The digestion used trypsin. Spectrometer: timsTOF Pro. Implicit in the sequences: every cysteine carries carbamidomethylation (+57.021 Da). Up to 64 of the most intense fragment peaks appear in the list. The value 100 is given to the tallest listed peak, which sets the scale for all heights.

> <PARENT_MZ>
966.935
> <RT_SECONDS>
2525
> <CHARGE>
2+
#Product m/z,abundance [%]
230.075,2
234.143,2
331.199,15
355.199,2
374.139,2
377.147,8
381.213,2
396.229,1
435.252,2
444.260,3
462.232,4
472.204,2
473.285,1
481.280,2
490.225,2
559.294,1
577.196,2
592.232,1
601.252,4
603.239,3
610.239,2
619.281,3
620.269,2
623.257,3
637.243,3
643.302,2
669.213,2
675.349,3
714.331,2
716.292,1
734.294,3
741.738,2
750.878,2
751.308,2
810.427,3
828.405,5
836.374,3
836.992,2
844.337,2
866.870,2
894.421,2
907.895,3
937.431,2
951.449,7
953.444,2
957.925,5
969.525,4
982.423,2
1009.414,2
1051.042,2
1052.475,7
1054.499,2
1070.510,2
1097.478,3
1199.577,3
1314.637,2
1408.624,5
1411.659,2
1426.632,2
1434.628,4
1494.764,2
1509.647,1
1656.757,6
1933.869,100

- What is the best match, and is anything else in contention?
  FDNLEDFTGGYDDLPSK
Confidence: almost certain

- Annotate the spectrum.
  234.143: y2
331.199: y3
377.147: b3
472.204: int DNLE
490.225: b4
601.252: b5-H2O
619.281: b5
716.292: b6-H2O
734.294: b6
894.421: y8
951.449: y9
957.925: precursor-H2O(2+)
982.423: b8
1052.475: y10
1199.577: y11

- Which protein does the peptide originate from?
  Replicative DNA helicase (SAMN05444388_10320, A0A1M7E2D5), residues 463 to 479.